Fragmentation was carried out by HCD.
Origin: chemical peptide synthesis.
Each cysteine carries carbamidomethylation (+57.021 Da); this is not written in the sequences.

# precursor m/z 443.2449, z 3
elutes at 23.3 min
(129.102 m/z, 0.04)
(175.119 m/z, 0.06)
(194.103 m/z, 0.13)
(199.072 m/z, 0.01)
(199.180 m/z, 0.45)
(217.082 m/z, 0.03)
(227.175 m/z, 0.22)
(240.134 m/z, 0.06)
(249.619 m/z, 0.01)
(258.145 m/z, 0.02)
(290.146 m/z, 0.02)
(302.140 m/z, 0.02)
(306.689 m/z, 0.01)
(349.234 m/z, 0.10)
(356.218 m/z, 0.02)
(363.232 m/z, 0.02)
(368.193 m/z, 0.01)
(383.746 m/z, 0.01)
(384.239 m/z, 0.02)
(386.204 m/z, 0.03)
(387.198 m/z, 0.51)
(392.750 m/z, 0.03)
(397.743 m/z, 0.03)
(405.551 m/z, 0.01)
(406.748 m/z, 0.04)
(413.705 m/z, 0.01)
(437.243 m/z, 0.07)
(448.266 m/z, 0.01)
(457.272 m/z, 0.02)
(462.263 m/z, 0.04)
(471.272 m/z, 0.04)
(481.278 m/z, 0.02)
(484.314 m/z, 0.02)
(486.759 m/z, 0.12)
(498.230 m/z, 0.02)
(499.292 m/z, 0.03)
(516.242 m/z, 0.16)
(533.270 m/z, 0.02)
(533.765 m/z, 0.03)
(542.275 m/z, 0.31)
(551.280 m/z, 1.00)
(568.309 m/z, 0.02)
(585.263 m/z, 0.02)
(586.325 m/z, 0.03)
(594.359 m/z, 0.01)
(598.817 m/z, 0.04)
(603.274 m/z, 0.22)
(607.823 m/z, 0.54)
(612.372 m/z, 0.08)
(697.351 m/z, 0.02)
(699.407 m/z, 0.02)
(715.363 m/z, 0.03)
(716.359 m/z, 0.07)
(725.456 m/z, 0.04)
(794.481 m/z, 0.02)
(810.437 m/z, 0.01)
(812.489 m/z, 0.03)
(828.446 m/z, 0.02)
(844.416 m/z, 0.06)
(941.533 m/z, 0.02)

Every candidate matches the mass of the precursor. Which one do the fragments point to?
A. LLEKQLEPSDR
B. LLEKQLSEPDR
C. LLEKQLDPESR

Candidate B. Counting the matched b and y ions gives 16 for A, 23 for B and 15 for C.

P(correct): 99%
Peak annotations: 175.119 y1, 194.103 y3^2, 199.072 internal SE-H2O, 199.180 a2, 217.082 internal SE, 227.175 b2, 240.134 internal EK-H2O, 249.619 y4-H2O^2, 258.145 internal EK, 290.146 y2, 302.140 y5^2, 306.689 b5^2, 356.218 b3, 363.232 b6^2, 368.193 internal EKQ-H2O, 386.204 internal EKQ, 387.198 y3, 397.743 b7-H2O^2, 405.551 y10^3, 406.748 b7^2, 413.705 y7-H2O^2, 437.243 parent-H2O^3, 462.263 b8-H2O^2, 471.272 b8^2, 484.314 b4, 486.759 y8^2, 498.230 y4-H2O, 516.242 y4, 542.275 y9-H2O^2, 551.280 y9^2, 568.309 b10-H2O^2, 585.263 y5-H2O, 594.359 b5-H2O, 598.817 y10-H2O^2, 603.274 y5, 607.823 y10^2, 612.372 b5, 716.359 y6, 725.456 b6, 794.481 b7-H2O, 812.489 b7, 844.416 y7, 941.533 b8